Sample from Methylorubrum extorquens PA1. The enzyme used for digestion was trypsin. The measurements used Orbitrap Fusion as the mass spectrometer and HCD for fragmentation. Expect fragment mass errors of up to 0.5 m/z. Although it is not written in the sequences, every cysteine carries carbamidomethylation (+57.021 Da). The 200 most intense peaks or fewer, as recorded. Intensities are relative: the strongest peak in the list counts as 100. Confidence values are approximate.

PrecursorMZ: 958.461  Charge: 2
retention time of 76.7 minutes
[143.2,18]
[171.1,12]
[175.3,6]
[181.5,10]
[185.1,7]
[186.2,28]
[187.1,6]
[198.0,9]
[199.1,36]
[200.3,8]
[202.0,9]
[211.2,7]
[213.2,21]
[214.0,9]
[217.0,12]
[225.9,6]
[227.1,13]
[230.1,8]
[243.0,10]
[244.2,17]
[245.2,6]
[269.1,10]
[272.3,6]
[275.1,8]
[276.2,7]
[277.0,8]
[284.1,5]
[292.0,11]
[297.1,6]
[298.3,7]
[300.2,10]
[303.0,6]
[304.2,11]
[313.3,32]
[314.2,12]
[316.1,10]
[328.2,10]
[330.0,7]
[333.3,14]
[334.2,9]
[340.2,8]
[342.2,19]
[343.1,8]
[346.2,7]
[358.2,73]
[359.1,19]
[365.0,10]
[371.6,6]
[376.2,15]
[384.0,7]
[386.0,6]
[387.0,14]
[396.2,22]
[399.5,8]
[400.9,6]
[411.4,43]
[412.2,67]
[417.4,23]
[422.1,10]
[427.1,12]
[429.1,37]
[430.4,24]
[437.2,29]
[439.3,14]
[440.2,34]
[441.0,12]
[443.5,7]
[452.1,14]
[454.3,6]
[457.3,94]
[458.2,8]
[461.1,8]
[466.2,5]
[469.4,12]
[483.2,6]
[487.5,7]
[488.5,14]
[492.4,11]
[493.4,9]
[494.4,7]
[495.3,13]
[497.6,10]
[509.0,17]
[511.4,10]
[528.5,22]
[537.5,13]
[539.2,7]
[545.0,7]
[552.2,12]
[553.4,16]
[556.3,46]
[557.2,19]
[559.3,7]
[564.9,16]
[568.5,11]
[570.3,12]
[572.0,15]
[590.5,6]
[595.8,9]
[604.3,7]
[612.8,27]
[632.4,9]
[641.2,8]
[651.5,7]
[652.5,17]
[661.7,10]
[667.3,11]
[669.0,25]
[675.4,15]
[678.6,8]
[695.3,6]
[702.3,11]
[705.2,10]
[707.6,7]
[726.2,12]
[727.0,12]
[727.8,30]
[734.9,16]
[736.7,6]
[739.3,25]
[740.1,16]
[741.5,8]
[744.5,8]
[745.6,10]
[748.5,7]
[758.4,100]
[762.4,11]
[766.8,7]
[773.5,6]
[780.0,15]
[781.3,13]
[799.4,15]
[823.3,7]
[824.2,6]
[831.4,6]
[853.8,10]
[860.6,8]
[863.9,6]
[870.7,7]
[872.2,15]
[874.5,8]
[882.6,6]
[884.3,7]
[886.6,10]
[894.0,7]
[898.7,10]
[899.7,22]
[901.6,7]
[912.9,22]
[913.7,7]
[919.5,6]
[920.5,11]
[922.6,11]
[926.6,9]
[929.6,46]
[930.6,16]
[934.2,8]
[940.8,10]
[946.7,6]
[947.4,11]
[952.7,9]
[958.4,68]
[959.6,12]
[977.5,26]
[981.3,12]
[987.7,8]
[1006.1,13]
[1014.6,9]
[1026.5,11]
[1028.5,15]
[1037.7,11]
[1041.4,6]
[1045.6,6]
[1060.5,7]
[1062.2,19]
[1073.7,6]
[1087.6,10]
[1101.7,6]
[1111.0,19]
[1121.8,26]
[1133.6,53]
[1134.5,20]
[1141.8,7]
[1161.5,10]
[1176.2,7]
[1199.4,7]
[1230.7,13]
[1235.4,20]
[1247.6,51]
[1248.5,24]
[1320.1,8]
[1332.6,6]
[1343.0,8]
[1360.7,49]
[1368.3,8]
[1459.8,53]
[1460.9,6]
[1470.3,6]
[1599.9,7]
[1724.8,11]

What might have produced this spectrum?
#1 DGANVVLNGFGNPEDIER: secure, 99%

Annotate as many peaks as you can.
175.3 (y1); 304.2 (y2); 417.4 (y3); 758.4 (y6); 929.6 (y8); 1133.6 (y10); 1247.6 (y11); 1360.7 (y12); 1459.8 (y13); 780.0 (y14^2+); 244.2 (b3); 358.2 (b4); 457.3 (b5); 556.3 (b6); 340.2 (b4-18); 439.3 (b5-18); 440.2 (b5-17); 539.2 (b6-17); 651.5 (b7-18); 1026.5 (b11-18); 1724.8 (b17-17); 359.1 (b4 iso1); 441.0 (b5-17 iso1); 458.2 (b5 iso1); 557.2 (b6 iso1); 930.6 (y8 iso1); 1134.5 (y10 iso1); 1248.5 (y11 iso1); 1460.9 (y13 iso1)

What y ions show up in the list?
y1, y2, y3, y6, y8, y10, y11, y12, y13 and y14.